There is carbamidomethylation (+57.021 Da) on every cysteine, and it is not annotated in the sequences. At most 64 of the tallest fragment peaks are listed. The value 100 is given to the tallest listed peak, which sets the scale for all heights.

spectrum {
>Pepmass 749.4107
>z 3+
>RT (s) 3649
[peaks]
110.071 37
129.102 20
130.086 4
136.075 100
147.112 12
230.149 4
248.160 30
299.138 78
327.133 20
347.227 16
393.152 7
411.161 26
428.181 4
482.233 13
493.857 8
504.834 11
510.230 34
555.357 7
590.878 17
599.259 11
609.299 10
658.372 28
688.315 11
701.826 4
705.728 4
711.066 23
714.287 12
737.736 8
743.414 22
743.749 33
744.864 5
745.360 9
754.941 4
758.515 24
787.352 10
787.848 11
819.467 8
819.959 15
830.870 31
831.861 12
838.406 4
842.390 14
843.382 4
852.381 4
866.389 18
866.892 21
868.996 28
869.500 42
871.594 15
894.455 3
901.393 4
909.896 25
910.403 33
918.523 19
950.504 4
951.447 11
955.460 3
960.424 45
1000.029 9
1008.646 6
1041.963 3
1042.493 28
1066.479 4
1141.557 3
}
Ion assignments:
y16^2+ isotope 869.500
H immonium 110.071
b5 510.230
precursor-H2O^3+ isotope 743.749
y2 248.160
y16^2+ 868.996
y18^3+ 658.372
b4 411.161
y7 758.515
y20^3+ 711.066
precursor-H2O^3+ 743.414
y1-H2O 129.102
y17^2+ 918.523
y11^2+ 590.878
y3 347.227
y8 871.594
a5 482.233
y1 147.112
y9^2+ 504.834
b13^2+ 688.315
b9 951.447
b6 609.299
b19^2+ 1000.029
b14^2+ isotope 745.360
y15^2+ 819.467
y10^2+ 555.357
b4-H2O 393.152
y9 1008.646
b14^2+ 744.864
y1-NH3 130.086
b10 1066.479
b8 852.381
y14^2+ 754.941
y2-H2O 230.149
b18^2+ 950.504
First choice: DGTHVVENVDATHIGKLIVTK (0.99)
Mods: none
Elemental formula: C98H164N28O32
Share of listed intensity explained: 51%
Residues the ladder does not order: G2-T3, G15-I18

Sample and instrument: Species sampled: Homo sapiens. Sample details: clinical group: acute myeloid leukemia; method: Q Exactive LC-MS/MS. Digestion: trypsin. Ions fragmented via HCD.